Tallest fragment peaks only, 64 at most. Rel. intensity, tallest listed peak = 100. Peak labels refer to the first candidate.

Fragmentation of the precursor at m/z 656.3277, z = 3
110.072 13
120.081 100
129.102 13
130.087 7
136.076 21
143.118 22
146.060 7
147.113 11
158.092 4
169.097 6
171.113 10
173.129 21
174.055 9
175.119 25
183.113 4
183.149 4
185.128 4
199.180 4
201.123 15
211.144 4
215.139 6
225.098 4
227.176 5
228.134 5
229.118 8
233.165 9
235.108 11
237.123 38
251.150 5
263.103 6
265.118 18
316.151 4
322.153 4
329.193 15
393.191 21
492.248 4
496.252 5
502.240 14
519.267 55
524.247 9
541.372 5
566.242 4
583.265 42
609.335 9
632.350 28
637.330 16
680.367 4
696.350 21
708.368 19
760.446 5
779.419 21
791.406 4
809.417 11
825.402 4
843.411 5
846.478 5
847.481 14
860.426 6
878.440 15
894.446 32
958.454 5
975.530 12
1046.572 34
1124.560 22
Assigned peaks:
110.07	imm H
120.08	imm F
143.12	a2
158.09	y1-NH3
171.11	b2
173.13	internal SL-CO
175.12	y1
183.11	internal SL-H2O
185.13	internal LA
201.12	internal SL
225.10	internal SH
229.12	internal LD
235.11	internal DF-CO
251.15	internal HL
263.10	internal DF
316.15	internal SLD
322.15	y2
329.19	y3-CH4SO
393.19	y3
496.25	a5
519.27	y4-CH4SO
524.25	b5
566.24	y4-NH3
583.27	y4
609.34	a6
632.35	y5-CH4SO
637.33	b6
696.35	y5
708.37	b7
779.42	y6-CH4SO
791.41	b8-H2O
809.42	b8
825.40	y14-H2O(2+)
843.41	y6
878.44	b9-H2O
894.45	y7-CH4SO
958.45	y7
1124.56	b11
Match: GLESHLATSLDFLW[Trp->Kynurenin]AM[Oxidation]R - strong
PTMs: oxidation to kynurenine on W14 and oxidation on M16; Share of listed intensity explained: 70%; Bond coverage: 12 of 16; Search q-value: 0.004; Precursor neutral mass: 1965.961 Da

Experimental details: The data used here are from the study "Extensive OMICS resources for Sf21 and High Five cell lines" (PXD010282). Species in the dataset: Spodoptera frugiperda and Trichoplusia ni. Conditions of this sample: strain: Sf21; material: cells; extract: tryptic peptides, high pH reversed-phase prefractionated; method: MaxQuant Andromeda peak list, HCD FTMS. Proteolytic enzyme: trypsin. The software merged each recognised isotope cluster into one peak at charge 1.